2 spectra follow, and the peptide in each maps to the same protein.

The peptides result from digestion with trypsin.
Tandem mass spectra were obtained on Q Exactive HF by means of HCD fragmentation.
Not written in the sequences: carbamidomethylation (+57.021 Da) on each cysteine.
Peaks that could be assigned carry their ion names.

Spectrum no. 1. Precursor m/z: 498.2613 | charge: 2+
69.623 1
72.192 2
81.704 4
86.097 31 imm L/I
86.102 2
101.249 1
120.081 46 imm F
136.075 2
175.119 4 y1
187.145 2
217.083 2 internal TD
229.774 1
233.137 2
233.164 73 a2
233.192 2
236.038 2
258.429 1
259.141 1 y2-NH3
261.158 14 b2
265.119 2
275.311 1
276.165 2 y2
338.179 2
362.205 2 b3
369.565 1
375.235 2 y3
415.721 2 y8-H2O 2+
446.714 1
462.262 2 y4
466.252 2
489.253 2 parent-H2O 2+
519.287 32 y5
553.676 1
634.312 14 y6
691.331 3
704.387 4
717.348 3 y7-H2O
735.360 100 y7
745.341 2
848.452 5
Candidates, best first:
- FITDGSVTR - confident

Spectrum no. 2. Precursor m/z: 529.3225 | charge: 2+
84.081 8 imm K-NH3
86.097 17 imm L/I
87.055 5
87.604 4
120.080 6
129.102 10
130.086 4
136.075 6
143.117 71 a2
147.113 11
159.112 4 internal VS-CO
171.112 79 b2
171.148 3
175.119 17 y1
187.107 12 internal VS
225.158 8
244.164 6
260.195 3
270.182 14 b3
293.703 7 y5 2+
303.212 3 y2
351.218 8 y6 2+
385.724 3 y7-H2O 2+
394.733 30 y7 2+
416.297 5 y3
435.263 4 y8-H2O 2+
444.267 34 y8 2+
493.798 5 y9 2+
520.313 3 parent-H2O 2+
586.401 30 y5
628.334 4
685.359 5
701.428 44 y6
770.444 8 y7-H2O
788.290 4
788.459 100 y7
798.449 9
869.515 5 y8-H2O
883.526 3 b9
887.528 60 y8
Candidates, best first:
- AVVSN[+0.9840]GIIKR - confident

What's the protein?
Scavenger receptor cysteine-rich domain-containing protein DMBT1 (Dmbt1, Q60997, Mus musculus).